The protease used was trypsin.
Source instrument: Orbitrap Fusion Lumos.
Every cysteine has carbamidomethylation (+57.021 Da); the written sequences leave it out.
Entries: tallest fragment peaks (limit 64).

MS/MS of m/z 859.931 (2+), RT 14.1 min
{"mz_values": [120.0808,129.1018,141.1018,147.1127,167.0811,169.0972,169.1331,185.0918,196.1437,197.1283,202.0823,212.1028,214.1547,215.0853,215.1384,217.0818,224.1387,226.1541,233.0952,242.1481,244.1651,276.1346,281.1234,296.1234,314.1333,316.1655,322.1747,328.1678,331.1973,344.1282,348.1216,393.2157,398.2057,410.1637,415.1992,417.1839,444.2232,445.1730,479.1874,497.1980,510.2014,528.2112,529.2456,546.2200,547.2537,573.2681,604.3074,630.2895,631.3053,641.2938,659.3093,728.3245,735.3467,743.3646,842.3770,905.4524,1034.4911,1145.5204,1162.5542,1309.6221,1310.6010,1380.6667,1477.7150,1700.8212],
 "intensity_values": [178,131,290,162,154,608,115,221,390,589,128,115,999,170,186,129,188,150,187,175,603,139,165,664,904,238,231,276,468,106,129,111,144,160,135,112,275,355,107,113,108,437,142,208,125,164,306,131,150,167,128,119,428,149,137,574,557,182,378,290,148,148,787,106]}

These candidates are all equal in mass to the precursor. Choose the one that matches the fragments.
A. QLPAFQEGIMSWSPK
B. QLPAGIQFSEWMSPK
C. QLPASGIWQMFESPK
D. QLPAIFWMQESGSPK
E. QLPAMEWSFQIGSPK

A = QLPAFQEGIMSWSPK.

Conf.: almost certain
Fragment ions: 120.0808 immonium F | 129.1018 y1-H2O | 141.1018 internal PA-CO | 147.1127 y1 | 167.0811 internal SP-H2O | 169.0972 internal PA | 185.0918 internal SP | 214.1547 a2 | 224.1387 b2-H2O | 226.1541 y2-H2O | 242.1481 b2 | 244.1651 y2 | 276.1346 internal FQ | 316.1655 internal PAF | 322.1747 b3-NH3 | 331.1973 y3 | 393.2157 b4-NH3 | 444.2232 y8-H2O++ | 573.2681 y10-NH3++ | 604.3074 y5 | 630.2895 internal PAFQEG | 735.3467 y6 | 905.4524 y8 | 1034.4911 y9 | 1145.5204 y10-NH3 | 1162.5542 y10 | 1309.6221 y11 | 1380.6667 y12 | 1477.7150 y13